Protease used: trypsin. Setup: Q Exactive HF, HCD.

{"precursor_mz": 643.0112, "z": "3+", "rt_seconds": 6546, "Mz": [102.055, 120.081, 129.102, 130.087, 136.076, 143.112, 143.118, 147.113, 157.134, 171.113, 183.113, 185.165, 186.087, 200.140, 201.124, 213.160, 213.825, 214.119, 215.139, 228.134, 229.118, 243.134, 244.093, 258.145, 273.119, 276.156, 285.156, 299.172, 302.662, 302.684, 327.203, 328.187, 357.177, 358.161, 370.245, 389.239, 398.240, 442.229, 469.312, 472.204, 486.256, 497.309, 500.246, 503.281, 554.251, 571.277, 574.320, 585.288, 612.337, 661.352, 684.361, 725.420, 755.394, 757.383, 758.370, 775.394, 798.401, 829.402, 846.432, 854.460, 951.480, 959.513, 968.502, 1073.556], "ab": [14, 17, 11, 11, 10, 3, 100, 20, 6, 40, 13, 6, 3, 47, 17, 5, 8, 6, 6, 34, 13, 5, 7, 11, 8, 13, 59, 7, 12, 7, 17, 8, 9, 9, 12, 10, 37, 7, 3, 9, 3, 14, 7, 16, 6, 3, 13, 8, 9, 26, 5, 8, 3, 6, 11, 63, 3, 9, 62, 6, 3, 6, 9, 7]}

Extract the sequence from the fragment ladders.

For the precursor at m/z 643.0112 in charge state 3+, the neutral mass is 1926.012 Da.

Here is the y series, read from the C-terminus and starting from water plus a proton (19.018):
y1 147.113: +128.095 = K
y2 276.156: +129.043 = E
y3 389.239: +113.083 = L/I
y4 503.281: +114.042 = N
y5 574.320: +71.039 = A
y6 661.352: +87.032 = S
y7 775.394: +114.042 = N
y8 846.432: +71.038 = A
y9 959.513: +113.081 = L/I
y10 1073.556: +114.043 = N
The last y ion falls 853.46 short of MH+, which corresponds to residues not identified by this step

b series read N-terminus first; origin at a proton (1.007):
b2 171.113: +170.106 = a gap that fits A + V, or G + L/I (order open)
b3 285.156: +114.043 = N
b4 398.240: +113.084 = L/I
b5 497.309: +99.069 = V
b6 612.337: +115.028 = D
b7 725.420: +113.083 = L/I
b8 854.460: +129.040 = E
b9 968.502: +114.042 = N

Putting the steps together: (170.106 Da)NLVDLENLANSANLEK. This is not a full sequence. Read L as L or I.

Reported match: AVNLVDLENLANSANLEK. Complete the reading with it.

170.106 Da is AV, whose residues add up to 170.106.
Whole peptide: calculated 1926.006 Da, measured 1926.012.

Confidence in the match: confident
Fragment matches:
m/z 102.055: immonium E
m/z 129.102: y1-H2O
m/z 130.087: y1-NH3
m/z 143.118: a2
m/z 147.113: y1
m/z 171.113: b2
m/z 185.165: int(LV-CO)
m/z 186.087: int(AN)
m/z 200.140: int(NL-CO)
m/z 201.124: int(DL-CO)
m/z 213.160: int(LV)
m/z 214.119: int(VN)
m/z 215.139: int(LE-CO)
m/z 228.134: int(NL)
m/z 229.118: int(DL)
m/z 243.134: int(LE)
m/z 244.093: int(EN)
m/z 258.145: y2-H2O
m/z 273.119: int(ANS)
m/z 276.156: y2
m/z 285.156: b3
m/z 299.172: int(NLA)
m/z 327.203: int(VNL)
m/z 328.187: int(LVD)
m/z 357.177: int(LEN)
m/z 358.161: int(DLE)
m/z 370.245: a4
m/z 389.239: y3
m/z 398.240: b4
m/z 442.229: int(NLVD)
m/z 469.312: a5
m/z 472.204: int(DLEN)
m/z 486.256: y4-NH3
m/z 497.309: b5
m/z 503.281: y4
m/z 574.320: y5
m/z 612.337: b6
m/z 661.352: y6
m/z 725.420: b7
m/z 757.383: y7-H2O
m/z 758.370: y7-NH3
m/z 775.394: y7
m/z 829.402: y8-NH3
m/z 846.432: y8
m/z 854.460: b8
m/z 951.480: b9-NH3
m/z 959.513: y9
m/z 968.502: b9
m/z 1073.556: y10